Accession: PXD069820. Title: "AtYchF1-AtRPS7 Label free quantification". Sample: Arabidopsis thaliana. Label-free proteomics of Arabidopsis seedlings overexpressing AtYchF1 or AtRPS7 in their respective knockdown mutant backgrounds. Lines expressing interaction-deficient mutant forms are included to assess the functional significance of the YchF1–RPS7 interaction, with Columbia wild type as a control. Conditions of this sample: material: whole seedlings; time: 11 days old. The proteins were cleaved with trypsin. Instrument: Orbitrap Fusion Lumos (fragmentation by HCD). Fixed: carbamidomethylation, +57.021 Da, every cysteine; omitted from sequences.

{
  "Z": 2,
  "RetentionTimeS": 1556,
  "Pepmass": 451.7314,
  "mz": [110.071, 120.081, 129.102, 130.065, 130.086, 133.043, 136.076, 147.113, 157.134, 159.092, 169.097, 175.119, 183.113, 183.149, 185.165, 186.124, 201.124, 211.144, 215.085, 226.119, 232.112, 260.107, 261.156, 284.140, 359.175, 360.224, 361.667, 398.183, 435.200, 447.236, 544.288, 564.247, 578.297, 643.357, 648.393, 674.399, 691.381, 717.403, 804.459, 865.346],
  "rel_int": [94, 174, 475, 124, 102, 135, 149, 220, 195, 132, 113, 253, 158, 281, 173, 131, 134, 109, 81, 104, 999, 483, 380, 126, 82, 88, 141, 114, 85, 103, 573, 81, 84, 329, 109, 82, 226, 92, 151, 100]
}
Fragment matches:
147.11	y1 +K
261.16	y2 +N
447.24	y3 +W
544.29	y4 +P
643.36	y5 +V
260.11	b2 +CV
359.18	b3 +V
129.10	y1-18
130.09	y1-17
133.04	a1
232.11	a2
284.14	int(PW)
398.18	int(PWN)
159.09	W immonium
Match: CVVPWNK
Confidence: 99%
Mods: only the fixed ones; Molecular formula: C41H63N11O10S; Theoretical neutral mass: 901.4480 Da; Error: +0.3 ppm; Backbone bonds with an ion: 5 of 6; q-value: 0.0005; Measured neutral mass: 901.448 Da; Cleavage: one end was not made by the enzyme